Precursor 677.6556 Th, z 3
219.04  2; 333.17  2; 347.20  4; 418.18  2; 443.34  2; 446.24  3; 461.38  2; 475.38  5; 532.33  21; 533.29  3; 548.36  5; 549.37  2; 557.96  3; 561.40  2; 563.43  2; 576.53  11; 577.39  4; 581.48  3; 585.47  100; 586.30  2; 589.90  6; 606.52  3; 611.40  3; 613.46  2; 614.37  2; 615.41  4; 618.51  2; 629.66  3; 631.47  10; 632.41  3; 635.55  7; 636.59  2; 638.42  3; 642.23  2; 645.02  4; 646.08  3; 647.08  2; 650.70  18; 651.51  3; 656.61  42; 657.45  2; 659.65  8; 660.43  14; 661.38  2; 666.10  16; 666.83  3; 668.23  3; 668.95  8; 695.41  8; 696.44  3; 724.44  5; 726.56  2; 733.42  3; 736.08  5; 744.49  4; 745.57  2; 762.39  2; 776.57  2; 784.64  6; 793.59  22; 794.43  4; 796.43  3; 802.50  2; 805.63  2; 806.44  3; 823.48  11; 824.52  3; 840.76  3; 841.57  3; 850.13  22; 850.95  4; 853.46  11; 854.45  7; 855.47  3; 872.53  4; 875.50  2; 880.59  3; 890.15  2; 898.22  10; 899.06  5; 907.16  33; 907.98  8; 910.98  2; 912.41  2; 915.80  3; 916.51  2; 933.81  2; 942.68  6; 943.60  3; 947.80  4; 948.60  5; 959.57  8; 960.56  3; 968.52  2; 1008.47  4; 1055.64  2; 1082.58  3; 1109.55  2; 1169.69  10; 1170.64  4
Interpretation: M(ox)ANIDKLM(ox)NDGTFSNLSK (confidence 0.99)
Mods: oxidation on M1 and oxidation on M8
Molecular formula: C84H139N23O31S2
Share of listed intensity explained: 27%
Bond coverage: 11 of 17
Observed mass: 2029.945 Da
Order not shown by the fragments: M1-A2, D5-L7, S14-N15, L16-K18
What each peak is:
mz,ion
219.04,b_2
333.17,b_3
347.20,y_3
446.24,b_4
532.33,b_9^2
548.36,y_5
549.37,y_5 M+1
668.95,b_12^2
695.41,y_6
696.44,y_6 M+1
793.59,y_14^2
796.43,y_7
802.50,b_7
850.13,y_15^2
853.46,y_8
854.45,y_8 M+1
898.22,y_16-H2O^2
907.16,y_16^2
968.52,y_9
1082.58,y_10

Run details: The peptides come from proteins digested with trypsin. These are CID spectra acquired on LTQ Orbitrap Velos. Expect fragment mass errors of up to 0.5 m/z.